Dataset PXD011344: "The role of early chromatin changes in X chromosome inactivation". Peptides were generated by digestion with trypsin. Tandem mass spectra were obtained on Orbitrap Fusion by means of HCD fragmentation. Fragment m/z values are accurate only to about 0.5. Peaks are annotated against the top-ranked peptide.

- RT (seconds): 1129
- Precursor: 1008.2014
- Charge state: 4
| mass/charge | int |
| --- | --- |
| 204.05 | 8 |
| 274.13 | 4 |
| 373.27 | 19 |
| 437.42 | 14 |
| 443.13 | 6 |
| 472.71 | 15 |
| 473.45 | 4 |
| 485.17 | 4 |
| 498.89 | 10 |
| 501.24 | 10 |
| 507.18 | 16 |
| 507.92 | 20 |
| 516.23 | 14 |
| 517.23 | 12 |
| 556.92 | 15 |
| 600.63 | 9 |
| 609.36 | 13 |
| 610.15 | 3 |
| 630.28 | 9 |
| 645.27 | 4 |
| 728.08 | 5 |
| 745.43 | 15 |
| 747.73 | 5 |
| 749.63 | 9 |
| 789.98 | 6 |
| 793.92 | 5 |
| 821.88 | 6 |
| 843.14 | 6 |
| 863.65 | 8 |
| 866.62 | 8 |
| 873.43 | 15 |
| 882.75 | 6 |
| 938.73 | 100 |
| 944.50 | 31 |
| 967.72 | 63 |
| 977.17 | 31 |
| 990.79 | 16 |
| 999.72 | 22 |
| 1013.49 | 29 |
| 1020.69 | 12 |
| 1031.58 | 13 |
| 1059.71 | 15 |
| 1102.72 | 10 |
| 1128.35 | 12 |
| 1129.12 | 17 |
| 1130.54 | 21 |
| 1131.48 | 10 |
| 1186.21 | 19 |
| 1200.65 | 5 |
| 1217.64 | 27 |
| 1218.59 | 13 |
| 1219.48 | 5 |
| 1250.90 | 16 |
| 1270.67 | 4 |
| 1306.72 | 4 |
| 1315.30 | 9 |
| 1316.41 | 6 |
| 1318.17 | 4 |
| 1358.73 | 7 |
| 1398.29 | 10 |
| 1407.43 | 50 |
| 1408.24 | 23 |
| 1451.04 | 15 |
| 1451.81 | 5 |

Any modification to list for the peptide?
Modifications to report: none.

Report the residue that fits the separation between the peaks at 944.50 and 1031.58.
Observed difference: 87.08. Matching residue: serine (S). Residue mass: 87.03.

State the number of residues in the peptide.
Residues: 37.

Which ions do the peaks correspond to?
y4 501.24; y17^2+ 977.17; y18^2+ +S 1020.69; y21^2+ +DSE 1186.21; y22^2+ +E 1250.90; y23^2+ +E 1315.30; y24^2+ +S 1358.73; y25^2+ +P 1407.43; y25^3+ 938.73; y26^2+ +S 1451.04; y26^3+ 967.72; b6 630.28; b7 +D 745.43; b7^2+ 373.27; b8 +Q 873.43; b8^2+ 437.42; b9 +A 944.50; b9^2+ 472.71; b10 +S 1031.58; b10^2+ 516.23; b11 +V 1130.54; b12 +S 1217.64; b12^2+ 609.36; y25-H2O^2+ 1398.29; b12-NH3 1200.65; b10-H2O or b29^3+ 1013.49; b12 isotope 1218.59

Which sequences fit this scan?
1. RASSDLDQASVSPSEEDSESPSESEKTSDQDFTPEKK (prob. 99%)

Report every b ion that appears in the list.
b6, b7, b8, b9, b10, b11 and b12.